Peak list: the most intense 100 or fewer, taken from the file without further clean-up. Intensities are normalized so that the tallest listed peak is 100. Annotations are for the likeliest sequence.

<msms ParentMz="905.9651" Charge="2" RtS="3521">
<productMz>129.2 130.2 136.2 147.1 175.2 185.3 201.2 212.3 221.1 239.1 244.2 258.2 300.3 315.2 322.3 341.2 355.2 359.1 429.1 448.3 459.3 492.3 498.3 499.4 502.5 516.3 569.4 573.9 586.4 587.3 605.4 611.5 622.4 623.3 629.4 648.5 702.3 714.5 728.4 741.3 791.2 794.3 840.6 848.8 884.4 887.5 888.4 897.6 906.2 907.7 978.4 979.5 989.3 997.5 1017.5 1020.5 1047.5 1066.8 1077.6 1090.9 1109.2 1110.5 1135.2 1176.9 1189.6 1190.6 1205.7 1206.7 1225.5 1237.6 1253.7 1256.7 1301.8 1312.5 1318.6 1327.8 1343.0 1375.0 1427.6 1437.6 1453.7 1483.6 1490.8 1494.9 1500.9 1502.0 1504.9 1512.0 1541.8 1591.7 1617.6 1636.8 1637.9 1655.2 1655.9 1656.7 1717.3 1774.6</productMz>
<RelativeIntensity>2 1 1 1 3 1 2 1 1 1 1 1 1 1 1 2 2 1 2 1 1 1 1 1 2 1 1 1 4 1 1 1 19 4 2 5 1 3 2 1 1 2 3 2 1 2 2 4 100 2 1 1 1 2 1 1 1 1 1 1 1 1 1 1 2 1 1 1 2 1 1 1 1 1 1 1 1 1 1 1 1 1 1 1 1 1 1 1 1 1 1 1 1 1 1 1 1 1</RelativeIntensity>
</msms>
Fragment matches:
- y1+ +R, 175.2
- y5+, 622.4
- y11++, 648.5
- b2+ +SI, 201.2
- b3+ +V, 300.3
- b5+ +TD, 516.3
- b6+ +L, 629.4
- b7+ +V, 728.4
- b11+, 1189.6
- b15+, 1636.8
- y5-NH3+, 605.4
- y8-H2O+, 978.4
- y8-NH3+, 979.5
- b5-H2O+, 498.3
- b6-H2O+, 611.5
- y5+ isotope, 623.3
- b11+ isotope, 1190.6
- b15+ isotope, 1637.9
Peptide call: SIVTDLVSQMDPHGRR
ID confidence: 0.99
Modifications: none
Theoretical neutral mass: 1809.9156 Da
Mass error: +0.0 ppm
Cleavages seen: 7 of 15
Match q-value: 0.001
From protein: Dynamin-like GTPase OPA1, mitochondrial (OPA1, O60313)
Observed mass: 1809.916 Da

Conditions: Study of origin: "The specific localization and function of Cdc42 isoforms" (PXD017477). Sample species: Homo sapiens. GFP-Trap pull-down from transfected HEK cell lysates, on-bead trypsin/LysC digestion, C18 StageTip desalting; nanoLC C18 50 cm, 100 min gradient, Orbitrap Fusion with HCD and ion-trap MS/MS; Sequest HT/Proteome Discoverer search results (.msf). Proteolysis: trypsin. Instrument = Orbitrap Fusion; fragmentation = HCD. Fragment tolerance: 0.5 m/z.